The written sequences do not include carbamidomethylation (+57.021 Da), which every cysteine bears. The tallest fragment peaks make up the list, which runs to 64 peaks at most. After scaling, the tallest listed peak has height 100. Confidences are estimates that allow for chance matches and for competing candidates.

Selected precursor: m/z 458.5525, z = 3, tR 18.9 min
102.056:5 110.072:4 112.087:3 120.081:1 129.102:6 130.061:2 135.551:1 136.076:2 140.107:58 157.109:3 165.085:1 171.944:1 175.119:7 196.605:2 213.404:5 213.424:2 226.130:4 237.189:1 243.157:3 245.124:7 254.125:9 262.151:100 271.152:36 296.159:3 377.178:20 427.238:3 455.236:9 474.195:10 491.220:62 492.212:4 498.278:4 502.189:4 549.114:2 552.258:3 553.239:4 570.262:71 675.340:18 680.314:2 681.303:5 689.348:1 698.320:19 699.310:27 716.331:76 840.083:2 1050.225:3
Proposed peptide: RNPSDEK[+56.0262]NDSR (strong)
Mods: propionylation on K7
Formula: C53H88N20O23
Monoisotopic mass: 1372.6331 Da
Precursor mass error: +1.9 ppm
Backbone bonds with an ion: 8 of 10
Residues whose order the peaks leave open: R1-N2, P3-S4
Fragment ions:
y2: 262.151
b5: 570.262
y4: 491.220
b2: 271.152
b6: 699.310
y3: 377.178
y5: 675.340
y4-NH3: 474.195
b4: 455.236
b2-NH3: 254.125
y2-NH3: 245.124
y1: 175.119
imm E: 102.056
b5-NH3: 553.239
imm R-NH3: 112.087
a2: 243.157
y1-H2O: 157.109

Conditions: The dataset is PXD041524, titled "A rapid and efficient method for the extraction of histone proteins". The specimen is from Saccharomyces cerevisiae. enzyme=trypsin. Data were collected on Q Exactive HF.